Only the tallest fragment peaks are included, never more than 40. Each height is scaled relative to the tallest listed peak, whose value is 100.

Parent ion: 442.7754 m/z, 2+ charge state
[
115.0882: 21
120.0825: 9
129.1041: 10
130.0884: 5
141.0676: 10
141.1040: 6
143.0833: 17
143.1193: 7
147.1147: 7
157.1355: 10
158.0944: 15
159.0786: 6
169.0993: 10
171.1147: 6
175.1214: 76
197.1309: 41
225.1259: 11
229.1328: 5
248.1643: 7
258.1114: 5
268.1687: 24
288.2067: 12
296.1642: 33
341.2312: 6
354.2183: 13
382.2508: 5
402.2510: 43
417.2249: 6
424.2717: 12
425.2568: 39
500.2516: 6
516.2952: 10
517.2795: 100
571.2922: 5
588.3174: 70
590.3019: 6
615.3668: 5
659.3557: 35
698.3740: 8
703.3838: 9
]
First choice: IGVVNVQR
Probability: 0.98
Modifications: none | Chemical formula: C38H69N13O11 | Calculated monoisotopic mass: 883.5240 Da | Matched intensity: 22% | Cleavages seen: 5 of 7 | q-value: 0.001 | Neutral mass: 883.536 Da
Fragment assignments: {"a2": 143.1193, "y1-NH3": 158.0944, "b2": 171.1147, "y1": 175.1214, "y3": 402.2510, "y4": 516.2952, "y5": 615.3668}

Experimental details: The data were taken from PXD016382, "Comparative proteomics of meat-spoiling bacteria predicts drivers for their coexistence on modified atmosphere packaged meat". Proteins were proteolysed with trypsin. Fragment spectra were generated by HCD and measured on Q Exactive HF-X.